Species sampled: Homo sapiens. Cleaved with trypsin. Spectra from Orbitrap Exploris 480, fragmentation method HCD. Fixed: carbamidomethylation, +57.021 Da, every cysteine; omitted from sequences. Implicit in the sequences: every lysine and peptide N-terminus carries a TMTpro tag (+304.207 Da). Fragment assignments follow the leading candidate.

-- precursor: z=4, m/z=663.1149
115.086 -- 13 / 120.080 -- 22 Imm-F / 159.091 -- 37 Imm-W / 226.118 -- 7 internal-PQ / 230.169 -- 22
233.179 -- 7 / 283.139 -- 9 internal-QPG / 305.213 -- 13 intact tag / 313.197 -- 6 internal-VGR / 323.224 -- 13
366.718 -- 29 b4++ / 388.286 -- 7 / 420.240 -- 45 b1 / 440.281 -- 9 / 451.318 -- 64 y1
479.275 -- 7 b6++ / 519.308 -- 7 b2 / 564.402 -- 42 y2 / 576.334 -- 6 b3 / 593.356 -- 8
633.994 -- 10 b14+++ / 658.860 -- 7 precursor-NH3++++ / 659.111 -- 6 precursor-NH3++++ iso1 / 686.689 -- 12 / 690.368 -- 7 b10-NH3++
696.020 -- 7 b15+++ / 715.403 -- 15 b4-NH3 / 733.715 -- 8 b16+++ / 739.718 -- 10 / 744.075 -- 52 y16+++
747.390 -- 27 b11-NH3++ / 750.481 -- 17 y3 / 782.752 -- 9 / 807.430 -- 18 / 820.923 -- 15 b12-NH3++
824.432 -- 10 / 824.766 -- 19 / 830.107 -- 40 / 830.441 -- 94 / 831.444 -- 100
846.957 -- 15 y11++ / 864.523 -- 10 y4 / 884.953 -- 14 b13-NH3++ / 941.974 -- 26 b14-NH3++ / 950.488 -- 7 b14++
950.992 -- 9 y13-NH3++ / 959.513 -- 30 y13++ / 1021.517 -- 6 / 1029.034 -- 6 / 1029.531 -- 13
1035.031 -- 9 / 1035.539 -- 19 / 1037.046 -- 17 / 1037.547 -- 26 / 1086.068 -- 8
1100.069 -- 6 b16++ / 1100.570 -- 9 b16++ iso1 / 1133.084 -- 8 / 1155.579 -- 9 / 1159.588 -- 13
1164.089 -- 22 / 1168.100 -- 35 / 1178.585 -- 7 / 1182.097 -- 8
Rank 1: DVGRPQPGRENFQNWLK (very strong)
Modified residues: only the fixed ones; Precursor error: -4.8 ppm; Intensity explained: 50%; Protein: Transgelin-2 (TAGLN2, P37802); Position in protein: 41-57; Taxon: Homo sapiens